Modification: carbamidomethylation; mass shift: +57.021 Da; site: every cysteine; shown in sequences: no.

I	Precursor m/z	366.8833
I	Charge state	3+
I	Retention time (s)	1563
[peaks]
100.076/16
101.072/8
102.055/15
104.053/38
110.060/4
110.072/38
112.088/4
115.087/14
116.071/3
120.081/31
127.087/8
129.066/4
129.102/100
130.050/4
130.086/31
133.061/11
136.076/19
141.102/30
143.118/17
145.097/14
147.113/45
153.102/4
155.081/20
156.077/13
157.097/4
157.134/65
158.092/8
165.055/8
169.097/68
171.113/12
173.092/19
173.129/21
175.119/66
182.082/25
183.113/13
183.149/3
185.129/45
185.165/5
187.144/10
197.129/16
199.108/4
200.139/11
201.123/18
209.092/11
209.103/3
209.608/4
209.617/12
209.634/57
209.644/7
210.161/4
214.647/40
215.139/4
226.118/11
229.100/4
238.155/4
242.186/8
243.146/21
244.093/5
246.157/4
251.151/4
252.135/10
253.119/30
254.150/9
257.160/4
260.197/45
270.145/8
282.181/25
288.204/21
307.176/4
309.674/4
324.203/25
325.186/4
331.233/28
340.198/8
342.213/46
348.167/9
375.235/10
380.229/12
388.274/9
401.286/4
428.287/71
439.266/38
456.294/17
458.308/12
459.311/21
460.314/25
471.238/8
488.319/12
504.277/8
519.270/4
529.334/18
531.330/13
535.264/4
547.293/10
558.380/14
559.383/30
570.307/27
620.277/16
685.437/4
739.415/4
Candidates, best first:
- NKVPMTPALK (99%)
Mods: none
Chemical formula: C49H87N13O13S
Mass error: +1.2 ppm
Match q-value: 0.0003
Precursor neutral mass: 1097.628 Da
Interpreted peaks:
y1 147.113
y2 260.197
y3 331.233
y4 428.287
y4^2+ 214.647
y5 529.334
b2 243.146
b3 342.213
b4 439.266
b5 570.307
y1-H2O 129.102
y1-NH3 130.086
y2-H2O 242.186
y7-H2O 739.415
b2-NH3 226.118
b3-H2O 324.203
b3-NH3 325.186
TPA-H2O internal 252.135
TPA internal 270.145
PAL internal 282.181
imm. M 104.053

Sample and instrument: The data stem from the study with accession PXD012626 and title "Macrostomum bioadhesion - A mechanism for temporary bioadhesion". Species: Macrostomum lignano. Recorded for this sample: strain: DV1; material: tail tissue; extract: deglycosylated. Enzyme used for proteolysis: trypsin. Data were collected with HCD fragmentation on Q Exactive.